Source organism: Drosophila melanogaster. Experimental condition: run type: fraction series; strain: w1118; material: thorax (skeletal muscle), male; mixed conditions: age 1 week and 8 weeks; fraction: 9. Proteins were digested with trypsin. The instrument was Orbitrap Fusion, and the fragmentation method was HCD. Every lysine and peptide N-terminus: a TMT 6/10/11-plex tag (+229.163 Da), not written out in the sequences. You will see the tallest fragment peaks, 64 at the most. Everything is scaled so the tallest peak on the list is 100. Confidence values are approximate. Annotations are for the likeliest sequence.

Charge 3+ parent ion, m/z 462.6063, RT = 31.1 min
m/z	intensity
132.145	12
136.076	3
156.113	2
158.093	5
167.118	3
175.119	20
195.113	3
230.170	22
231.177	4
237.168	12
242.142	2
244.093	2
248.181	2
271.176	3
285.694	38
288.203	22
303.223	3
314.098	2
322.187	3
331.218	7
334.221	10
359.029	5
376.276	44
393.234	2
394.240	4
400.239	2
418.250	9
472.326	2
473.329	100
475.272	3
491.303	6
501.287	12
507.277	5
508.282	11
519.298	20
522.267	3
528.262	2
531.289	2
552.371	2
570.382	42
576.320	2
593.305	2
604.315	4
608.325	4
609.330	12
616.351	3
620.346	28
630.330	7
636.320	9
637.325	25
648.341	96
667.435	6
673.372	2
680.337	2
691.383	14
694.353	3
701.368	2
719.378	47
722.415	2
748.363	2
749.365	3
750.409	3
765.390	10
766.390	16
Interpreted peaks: y1 376.28, y2 473.33, y2^2+ 237.17, y3 570.38, y3^2+ 285.69, y4 667.44, y4^2+ 334.22, b1 331.22, b2 418.25, b3 519.30, b4 648.34, b5 719.38, y3-18 552.37, b2-18 400.24, b3-18 501.29, b4-18 630.33, b5-18 701.37, a1 303.22, a3 491.30, a4 620.35, a5 691.38, internal PP-28 167.12, internal PP 195.11, cleaved tag 230.17
Best match: TSTEAPPPK
Confidence in the match: confident
PTMs: only the fixed ones
Calculated monoisotopic mass: 1384.7968 Da
Error: +0.2 ppm
Backbone bonds with an ion: 8 of 8
From protein: Cortactin, isoform A (Cortactin, Q9VDF4)
Location: 292-300
Order not fixed by the main ion series: none